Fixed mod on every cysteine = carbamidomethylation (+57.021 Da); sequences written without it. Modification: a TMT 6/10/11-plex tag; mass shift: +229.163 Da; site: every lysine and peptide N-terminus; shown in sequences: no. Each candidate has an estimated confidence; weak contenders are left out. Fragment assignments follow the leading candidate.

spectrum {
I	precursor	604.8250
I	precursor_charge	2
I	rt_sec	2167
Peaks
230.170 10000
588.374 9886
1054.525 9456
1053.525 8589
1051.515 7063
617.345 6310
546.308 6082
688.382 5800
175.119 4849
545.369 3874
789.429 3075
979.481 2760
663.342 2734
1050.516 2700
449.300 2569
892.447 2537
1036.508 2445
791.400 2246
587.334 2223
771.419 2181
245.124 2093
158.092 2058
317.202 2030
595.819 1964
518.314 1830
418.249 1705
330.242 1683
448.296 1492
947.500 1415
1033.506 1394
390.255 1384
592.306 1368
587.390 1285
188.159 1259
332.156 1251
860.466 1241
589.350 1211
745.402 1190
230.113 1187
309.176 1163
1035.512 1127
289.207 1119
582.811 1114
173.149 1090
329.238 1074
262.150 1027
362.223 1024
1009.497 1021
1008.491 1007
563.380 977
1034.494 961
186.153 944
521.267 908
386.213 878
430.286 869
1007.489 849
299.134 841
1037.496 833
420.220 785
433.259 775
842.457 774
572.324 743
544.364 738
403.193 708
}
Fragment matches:
- y1, 175.119
- y2, 262.150
- y4, 420.220
- y5, 521.267
- y6, 592.306
- y7, 663.342
- y8, 791.400
- y9, 892.447
- b1, 317.202
- b2, 418.249
- b3, 546.308
- b4, 617.345
- b5, 688.382
- b6, 789.429
- b7, 860.466
- b8, 947.500
- y1-17, 158.092
- y2-17, 245.124
- y3-17, 332.156
- y4-17, 403.193
- b6-18, 771.419
- b7-18, 842.457
- a1, 289.207
- a2, 390.255
- a3, 518.314
- a4, 589.350
- parent-18(2+), 595.819
- int(TQ), 230.113
- intact tag, 230.170
Best match: STQAATASSR
Est. probability: 99%
Mods: only the fixed ones; Chemical formula: C45[13C]4H86N15[15N]O19; Precursor mass error: -0.4 ppm; Matched intensity: 48%; Bonds covered: 9 of 9; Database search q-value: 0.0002; Order taken from the database: none

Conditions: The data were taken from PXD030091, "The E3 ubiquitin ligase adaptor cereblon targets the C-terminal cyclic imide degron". Species in the dataset: Homo sapiens and Bos taurus. Digest: trypsin. Acquisition: HCD on Orbitrap Fusion Lumos.